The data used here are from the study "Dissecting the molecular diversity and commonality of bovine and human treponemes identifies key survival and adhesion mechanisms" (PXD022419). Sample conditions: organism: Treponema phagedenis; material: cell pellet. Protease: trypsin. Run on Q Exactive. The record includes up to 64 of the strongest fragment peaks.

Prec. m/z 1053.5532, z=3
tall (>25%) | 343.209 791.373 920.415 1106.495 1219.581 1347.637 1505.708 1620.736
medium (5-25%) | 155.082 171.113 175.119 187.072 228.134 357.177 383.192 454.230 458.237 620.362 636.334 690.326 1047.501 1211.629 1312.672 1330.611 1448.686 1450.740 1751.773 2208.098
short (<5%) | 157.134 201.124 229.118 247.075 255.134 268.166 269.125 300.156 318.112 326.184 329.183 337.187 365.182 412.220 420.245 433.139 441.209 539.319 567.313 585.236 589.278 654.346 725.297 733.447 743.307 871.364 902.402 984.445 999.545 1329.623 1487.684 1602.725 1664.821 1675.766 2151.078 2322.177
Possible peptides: {"AIPGLDALSIGPNLYDVHTPDEHLSISSVK": "fairly confident, 90%"}
Modified residues: none; Formula: C141H224N36O46; Calculated mass: 3157.6295 Da; Precursor error: +2.6 ppm; Explained intensity: 11%; Cleavages seen: 9 of 29; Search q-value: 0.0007; Measured neutral mass: 3157.638 Da; Order not shown by the fragments: A1-D6, A7-I10, P12-H18, P20-D21, E22-H23, S25-I26, S27-K30
Annotated peaks:
157.134  a2
420.245  y4
539.319  a6
567.313  b6
620.362  y6
733.447  y7
999.545  y9
1211.629  y11
1312.672  y12
2151.078  y19
2208.098  y20
Probable co-eluting peptide: GLGEMDGTQLWETTMDPAR, charge 2, m/z 1054.48; its peaks: b2 171.113, y1 175.119, b3 228.134, y3 343.209, b4 357.177, y4 458.237, y5 589.278, y6 690.326, y7 791.373, y8 920.415, y9 1106.495, y10 1219.581, y11 1347.637, y12 1448.686, y13 1505.708, y14 1620.736, y15 1751.773